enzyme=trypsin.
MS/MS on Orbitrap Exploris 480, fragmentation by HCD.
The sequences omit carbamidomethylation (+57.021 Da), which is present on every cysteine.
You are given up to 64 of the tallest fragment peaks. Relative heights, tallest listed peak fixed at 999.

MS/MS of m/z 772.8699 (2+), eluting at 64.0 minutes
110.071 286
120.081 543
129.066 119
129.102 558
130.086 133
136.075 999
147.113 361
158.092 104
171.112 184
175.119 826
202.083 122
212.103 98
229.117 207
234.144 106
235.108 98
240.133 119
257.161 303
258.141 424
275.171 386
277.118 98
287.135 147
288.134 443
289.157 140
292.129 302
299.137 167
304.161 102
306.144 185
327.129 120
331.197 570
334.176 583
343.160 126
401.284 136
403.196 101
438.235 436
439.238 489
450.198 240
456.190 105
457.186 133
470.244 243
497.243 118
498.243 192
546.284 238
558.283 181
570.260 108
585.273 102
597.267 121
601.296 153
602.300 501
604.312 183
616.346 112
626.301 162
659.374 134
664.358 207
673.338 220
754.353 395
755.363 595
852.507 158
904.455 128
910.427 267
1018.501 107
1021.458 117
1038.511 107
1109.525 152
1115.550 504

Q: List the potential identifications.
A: LDNSPNMNISQPSK, 99%

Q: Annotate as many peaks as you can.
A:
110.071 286 none
120.081 543 none
129.066 119 none
129.102 558 y1-H2O
130.086 133 y1-NH3
136.075 999 none
147.113 361 y1
158.092 104 none
171.112 184 none
175.119 826 none
202.083 122 none
212.103 98 none
229.117 207 b2
234.144 106 y2
235.108 98 none
240.133 119 none
257.161 303 none
258.141 424 none
275.171 386 none
277.118 98 none
287.135 147 none
288.134 443 none
289.157 140 none
292.129 302 none
299.137 167 none
304.161 102 none
306.144 185 none
327.129 120 none
331.197 570 y3
334.176 583 none
343.160 126 b3
401.284 136 none
403.196 101 none
438.235 436 none
439.238 489 none
450.198 240 none
456.190 105 none
457.186 133 none
470.244 243 none
497.243 118 none
498.243 192 none
546.284 238 y5
558.283 181 y10^2+
570.260 108 none
585.273 102 none
597.267 121 none
601.296 153 none
602.300 501 none
604.312 183 none
616.346 112 none
626.301 162 none
659.374 134 y6
664.358 207 none
673.338 220 none
754.353 395 none
755.363 595 none
852.507 158 none
904.455 128 y8
910.427 267 none
1018.501 107 y9
1021.458 117 none
1038.511 107 none
1109.525 152 none
1115.550 504 y10

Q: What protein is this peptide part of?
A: Nuclear receptor coactivator 3 (Ncoa3, O09000), residues 541 to 554.